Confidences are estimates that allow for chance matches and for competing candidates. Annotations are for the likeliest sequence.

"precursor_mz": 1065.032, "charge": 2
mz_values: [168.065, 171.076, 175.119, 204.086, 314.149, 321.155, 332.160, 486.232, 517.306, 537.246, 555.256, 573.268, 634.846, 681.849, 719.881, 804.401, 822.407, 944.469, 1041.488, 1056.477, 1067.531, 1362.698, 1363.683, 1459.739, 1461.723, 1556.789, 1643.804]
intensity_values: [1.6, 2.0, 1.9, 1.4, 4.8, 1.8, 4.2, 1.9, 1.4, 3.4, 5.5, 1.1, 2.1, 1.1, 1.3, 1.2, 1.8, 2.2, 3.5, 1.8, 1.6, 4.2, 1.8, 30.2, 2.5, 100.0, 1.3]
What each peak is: y1 +R = 175.119, y5 = 517.306, y14 = 1362.698, y14^2 = 681.849, y15 +P = 1459.739, y16 +P = 1556.789, y17 +S = 1643.804, y17^2 = 822.407, y19^2 +PF = 944.469, b5 = 486.232, b6 +S = 573.268, b4-H2O = 321.155, b6-H2O = 555.256, int SPF-H2O = 314.149, int SPF = 332.160
Candidate peptides:
1. [Delta:H(2)C(2)]-AGSPFSPPPSSSSLTGEAAISR (35%)
2. something else (65%)

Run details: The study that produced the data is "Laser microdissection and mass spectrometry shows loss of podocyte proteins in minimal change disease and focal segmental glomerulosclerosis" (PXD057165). The sample comes from Homo sapiens. Sample details: material: kidney glomeruli (laser-microdissected, FFPE biopsy); clinical group: primary focal segmental glomerulosclerosis. Proteolysis: trypsin. For these measurements the instrument was Q Exactive.